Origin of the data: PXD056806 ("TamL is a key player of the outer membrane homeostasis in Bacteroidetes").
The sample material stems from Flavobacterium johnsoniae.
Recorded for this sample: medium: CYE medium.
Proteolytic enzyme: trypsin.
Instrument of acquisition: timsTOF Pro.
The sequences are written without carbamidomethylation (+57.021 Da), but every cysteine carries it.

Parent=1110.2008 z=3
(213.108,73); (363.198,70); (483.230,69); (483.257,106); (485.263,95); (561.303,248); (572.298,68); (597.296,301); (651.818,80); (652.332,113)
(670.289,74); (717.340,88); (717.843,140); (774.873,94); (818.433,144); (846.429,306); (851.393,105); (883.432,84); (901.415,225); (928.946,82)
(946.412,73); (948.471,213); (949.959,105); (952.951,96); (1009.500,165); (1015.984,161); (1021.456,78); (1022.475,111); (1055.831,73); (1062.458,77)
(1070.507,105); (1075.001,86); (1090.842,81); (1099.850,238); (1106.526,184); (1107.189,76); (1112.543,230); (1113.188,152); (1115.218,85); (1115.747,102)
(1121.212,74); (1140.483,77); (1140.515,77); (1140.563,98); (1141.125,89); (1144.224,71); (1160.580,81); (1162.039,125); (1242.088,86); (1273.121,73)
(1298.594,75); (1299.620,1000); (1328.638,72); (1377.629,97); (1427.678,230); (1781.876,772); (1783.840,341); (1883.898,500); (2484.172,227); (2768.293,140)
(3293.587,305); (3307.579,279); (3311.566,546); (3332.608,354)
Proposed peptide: INYGIDGLYYNFNPGTVQPTSIDSQFNYK (fairly confident, 90%)
Theoretical neutral mass: 3327.5724 Da; Mass error: +2.4 ppm; Backbone bonds with an ion: 8 of 28; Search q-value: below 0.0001; Order taken from the database: I1-I5, D6-L8, Y10-F12, P14-V17, P19-I22, D23-K29
Explained peaks: 901.415 = y7+ | 1299.620 = y11+ | 1427.678 = y12+ | 1781.876 = y16+ | 948.471 = y17++ | 1242.088 = y21++ | 2768.293 = y24+ | 561.303 = b5+ | 846.429 = b8+ | 1009.500 = b9+ | 1070.507 = y19-NH3++ | 1883.898 = b17-H2O+ | 363.198 = a3+ | 483.257 = internal PGTVQ